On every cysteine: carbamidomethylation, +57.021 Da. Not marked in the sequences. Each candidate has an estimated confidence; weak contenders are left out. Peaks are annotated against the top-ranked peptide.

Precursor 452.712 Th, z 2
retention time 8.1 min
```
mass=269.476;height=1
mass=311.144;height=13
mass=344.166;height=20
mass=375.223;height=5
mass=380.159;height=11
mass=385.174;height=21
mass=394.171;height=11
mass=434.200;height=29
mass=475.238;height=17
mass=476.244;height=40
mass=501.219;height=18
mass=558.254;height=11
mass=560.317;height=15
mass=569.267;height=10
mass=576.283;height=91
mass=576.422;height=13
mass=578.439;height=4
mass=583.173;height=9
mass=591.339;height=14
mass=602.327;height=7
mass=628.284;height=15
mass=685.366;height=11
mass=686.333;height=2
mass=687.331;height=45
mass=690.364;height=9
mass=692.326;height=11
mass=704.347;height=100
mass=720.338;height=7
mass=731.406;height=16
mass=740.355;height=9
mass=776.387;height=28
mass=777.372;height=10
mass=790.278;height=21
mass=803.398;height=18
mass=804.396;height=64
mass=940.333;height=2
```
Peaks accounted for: {"475.238": "y4", "576.283": "y5 +T", "704.347": "y6 +Q", "686.333": "y6-H2O", "687.331": "y6-NH3", "344.166": "y6-NH3++"}
Peptide call: EAQTGWGR
Assignment confidence: 90%
Molecular formula: C38H57N13O13
Calculated mass: 903.4199 Da
Share of listed intensity explained: 38%
Bonds covered: 3 of 7
Measured neutral mass: 903.409 Da
Order not fixed by the main ion series: E1-A2, G5-R8

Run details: This sample is of Periconia digitata origin. Protease: trypsin. Spectra were acquired on timsTOF Pro.